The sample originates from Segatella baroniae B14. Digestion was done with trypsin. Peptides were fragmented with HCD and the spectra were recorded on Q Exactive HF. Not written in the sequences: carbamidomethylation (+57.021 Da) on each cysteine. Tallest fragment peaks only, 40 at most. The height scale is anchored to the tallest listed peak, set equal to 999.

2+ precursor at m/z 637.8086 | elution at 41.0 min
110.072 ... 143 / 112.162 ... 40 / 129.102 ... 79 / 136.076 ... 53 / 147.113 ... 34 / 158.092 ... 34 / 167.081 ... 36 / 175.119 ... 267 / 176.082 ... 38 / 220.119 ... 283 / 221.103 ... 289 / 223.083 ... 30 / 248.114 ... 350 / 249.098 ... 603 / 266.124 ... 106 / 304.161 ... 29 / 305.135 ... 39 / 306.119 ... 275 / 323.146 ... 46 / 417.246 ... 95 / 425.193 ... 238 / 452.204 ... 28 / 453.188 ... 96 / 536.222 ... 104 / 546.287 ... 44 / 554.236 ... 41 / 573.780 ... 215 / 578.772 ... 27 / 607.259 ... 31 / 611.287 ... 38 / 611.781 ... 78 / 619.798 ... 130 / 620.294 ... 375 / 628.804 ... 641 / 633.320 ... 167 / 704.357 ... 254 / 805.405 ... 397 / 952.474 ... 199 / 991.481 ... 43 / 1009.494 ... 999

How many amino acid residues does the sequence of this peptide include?
Number of residues: 11.

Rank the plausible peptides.
QHGFTASELER (0.99)

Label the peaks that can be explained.
m/z 110.072: immonium H
m/z 158.092: y1-17
m/z 175.119: y1
m/z 248.114: b2-18
m/z 249.098: b2-17
m/z 266.124: b2
m/z 304.161: y2
m/z 305.135: b3-18
m/z 306.119: b3-17
m/z 323.146: b3
m/z 417.246: y3
m/z 452.204: b4-18
m/z 453.188: b4-17
m/z 546.287: y4
m/z 554.236: b5-17
m/z 573.780: y10^2+
m/z 628.804: parent-18^2+
m/z 633.320: y5
m/z 704.357: y6
m/z 805.405: y7
m/z 952.474: y8
m/z 991.481: y9-18
m/z 1009.494: y9

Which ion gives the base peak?
At m/z 1009.494: y9, corresponding to the last 9 residues (GFTASELER), charge 1+.

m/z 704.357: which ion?
The m/z 704.357 peak is y6, meaning the last 6 residues (ASELER), charge 1+.